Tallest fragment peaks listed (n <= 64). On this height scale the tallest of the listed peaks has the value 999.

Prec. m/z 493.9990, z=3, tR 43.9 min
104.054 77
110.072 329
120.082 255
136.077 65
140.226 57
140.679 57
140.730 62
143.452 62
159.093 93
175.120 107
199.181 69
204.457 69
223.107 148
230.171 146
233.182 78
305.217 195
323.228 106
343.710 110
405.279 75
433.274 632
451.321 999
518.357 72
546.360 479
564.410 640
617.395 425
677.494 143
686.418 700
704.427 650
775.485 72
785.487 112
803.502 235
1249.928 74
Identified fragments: [(451.321, "y1"), (564.410, "y2"), (677.494, "y3"), (433.274, "b1"), (546.360, "b2"), (617.395, "b3"), (704.427, "b4"), (803.502, "b5"), (686.418, "b4-H2O"), (785.487, "b5-H2O"), (405.279, "a1"), (518.357, "a2"), (305.217, "intact tag")]
First choice: (tmtpro)-QLASVILK(tmtpro) (confident)
PTMs: a TMTpro tag on the N-terminus and a TMTpro tag on K8 | Elemental formula: C56[13C]14H124N12[15N]4O17 | Mass error: +4.7 ppm | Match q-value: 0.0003 | From protein: Importin-9 (Ipo9, Q91YE6) | Residues: 75-82 | Protein's organism: Mus musculus | Precursor neutral mass: 1478.975 Da

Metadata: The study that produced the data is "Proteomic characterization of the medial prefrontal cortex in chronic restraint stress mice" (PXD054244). The sample under study is from Mus musculus. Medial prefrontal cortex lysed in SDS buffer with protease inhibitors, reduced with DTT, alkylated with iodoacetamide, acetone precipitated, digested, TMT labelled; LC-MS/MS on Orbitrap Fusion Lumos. Sample details: material: medial prefrontal cortex. Digestion protease: trypsin. Instrument = Orbitrap Fusion Lumos.